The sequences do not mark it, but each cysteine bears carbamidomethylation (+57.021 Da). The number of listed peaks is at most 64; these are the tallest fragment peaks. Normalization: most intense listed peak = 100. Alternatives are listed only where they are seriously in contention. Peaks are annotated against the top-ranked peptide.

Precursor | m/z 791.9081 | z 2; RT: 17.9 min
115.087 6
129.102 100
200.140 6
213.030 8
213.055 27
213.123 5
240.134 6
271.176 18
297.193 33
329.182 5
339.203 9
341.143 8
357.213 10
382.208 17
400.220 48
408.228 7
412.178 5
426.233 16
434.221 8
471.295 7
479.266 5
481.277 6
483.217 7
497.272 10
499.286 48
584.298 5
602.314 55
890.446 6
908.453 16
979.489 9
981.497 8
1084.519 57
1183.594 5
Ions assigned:
m/z 115.087: a2
m/z 200.140: internal AK
m/z 240.134: internal AAP
m/z 271.176: b3
m/z 297.193: internal PAK
m/z 329.182: internal AKE
m/z 339.203: internal KEV-H2O
m/z 341.143: internal PEN
m/z 357.213: internal KEV
m/z 382.208: b4-H2O
m/z 400.220: b4
m/z 412.178: internal PENA
m/z 426.233: internal PAKE
m/z 434.221: y4
m/z 471.295: a5
m/z 481.277: b5-H2O
m/z 483.217: internal PENAA
m/z 497.272: internal PAKEA
m/z 499.286: b5
m/z 584.298: y6-H2O
m/z 602.314: y6
m/z 981.497: b10
m/z 1084.519: y11
m/z 1183.594: y12
Match: AAKEVPENAAPAKEAS [probable, 90%]
Modified residues: none; Bond coverage: 5 of 15; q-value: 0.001; Species: Dreissena polymorpha

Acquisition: The sample analysed here came from Dreissena polymorpha. Digested with trypsin. Measurements were performed with Q Exactive HF as the instrument.